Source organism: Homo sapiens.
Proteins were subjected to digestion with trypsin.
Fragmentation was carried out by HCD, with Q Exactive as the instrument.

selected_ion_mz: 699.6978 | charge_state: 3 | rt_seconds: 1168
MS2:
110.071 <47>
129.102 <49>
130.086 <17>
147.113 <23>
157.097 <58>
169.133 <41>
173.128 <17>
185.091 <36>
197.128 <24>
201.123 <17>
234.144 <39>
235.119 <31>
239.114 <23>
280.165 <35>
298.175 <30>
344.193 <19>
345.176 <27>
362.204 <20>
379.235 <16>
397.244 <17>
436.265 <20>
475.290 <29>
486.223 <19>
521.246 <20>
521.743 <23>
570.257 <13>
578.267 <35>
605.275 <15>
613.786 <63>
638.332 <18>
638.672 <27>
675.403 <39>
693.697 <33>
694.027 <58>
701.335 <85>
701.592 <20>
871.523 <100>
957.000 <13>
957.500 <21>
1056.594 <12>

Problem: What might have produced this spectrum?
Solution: PSPHTHQQQNAPVTVIQSK [99%]

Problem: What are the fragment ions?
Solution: [(147.11, "y1"), (234.14, "y2"), (362.20, "y3"), (475.29, "y4"), (675.40, "y6"), (871.52, "y8"), (436.27, "y8++"), (1056.59, "y10"), (957.00, "y17++"), (638.33, "y17+++"), (185.09, "b2"), (521.25, "b9++"), (578.27, "b10++"), (613.79, "b11++"), (129.10, "y1-H2O"), (130.09, "y1-NH3"), (344.19, "y3-H2O"), (345.18, "y3-NH3"), (605.28, "b11-NH3++"), (157.10, "a2"), (693.70, "precursor-H2O+++"), (694.03, "precursor-NH3+++"), (169.13, "internal PV-CO"), (173.13, "internal VT-CO"), (197.13, "internal PV"), (201.12, "internal VT"), (235.12, "internal PH"), (239.11, "internal HT"), (280.17, "internal PVT-H2O"), (298.18, "internal PVT"), (397.24, "internal PVTV"), (110.07, "immonium H"), (521.74, "b9++ isotope"), (638.67, "y17+++ isotope"), (957.50, "y17++ isotope")]